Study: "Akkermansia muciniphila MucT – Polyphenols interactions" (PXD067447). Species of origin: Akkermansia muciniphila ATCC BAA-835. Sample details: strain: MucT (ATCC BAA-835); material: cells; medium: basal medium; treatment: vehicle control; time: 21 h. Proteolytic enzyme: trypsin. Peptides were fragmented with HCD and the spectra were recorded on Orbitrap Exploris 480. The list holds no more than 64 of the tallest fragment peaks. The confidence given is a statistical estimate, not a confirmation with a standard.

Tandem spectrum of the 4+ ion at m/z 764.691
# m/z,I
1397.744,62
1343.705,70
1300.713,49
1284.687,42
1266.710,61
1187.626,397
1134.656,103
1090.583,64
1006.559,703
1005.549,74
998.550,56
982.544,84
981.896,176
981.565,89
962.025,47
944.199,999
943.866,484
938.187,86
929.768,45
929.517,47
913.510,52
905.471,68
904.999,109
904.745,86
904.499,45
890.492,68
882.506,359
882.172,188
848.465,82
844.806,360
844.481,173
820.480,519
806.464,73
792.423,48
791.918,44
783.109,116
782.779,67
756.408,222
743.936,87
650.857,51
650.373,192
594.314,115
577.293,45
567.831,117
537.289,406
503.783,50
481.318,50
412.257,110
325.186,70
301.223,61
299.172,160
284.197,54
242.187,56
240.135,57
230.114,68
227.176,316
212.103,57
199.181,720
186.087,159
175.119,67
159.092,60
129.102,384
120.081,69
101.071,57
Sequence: ILGQLNAGDLFRGLTPAALKWGILPAGHR
Certainty: 99%
Next best: none in contention
Formula: C141H227N41O35; Share of listed intensity explained: 65%; Bonds covered: 13 of 28; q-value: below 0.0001; Source protein: Methionine--tRNA ligase (Amuc_2103, B2UPN4); Residues: 490-518; Residues whose order the peaks leave open: L5-N6, G8-T15, P16-A18, G22-I23, P25-H28
Marked peaks:
| m/z | ion |
|---|---|
| 101.071 | imm Q |
| 120.081 | imm F |
| 159.092 | imm W |
| 175.119 | y1 |
| 186.087 | internal-GQ |
| 199.181 | a2 |
| 227.176 | b2 |
| 240.135 | internal-PAA |
| 242.187 | internal-LK |
| 284.197 | b3 |
| 299.172 | internal-LGQ |
| 412.257 | b4 |
| 481.318 | internal-PAALK |
| 503.783 | y9 2+ |
| 537.289 | y5 |
| 567.831 | y10 2+ |
| 650.373 | y6 |
| 743.936 | y14 2+ |
| 782.779 | y22 3+ |
| 783.109 | y22 3+ M+1 |
| 806.464 | y23 3+ |
| 820.480 | y8 |
| 882.172 | y25 3+ |
| 882.506 | y25 3+ M+1 |
| 904.999 | b18 2+ |
| 943.866 | y27 3+ |
| 944.199 | y27 3+ M+1 |
| 1006.559 | y9 |
| 1134.656 | y10 |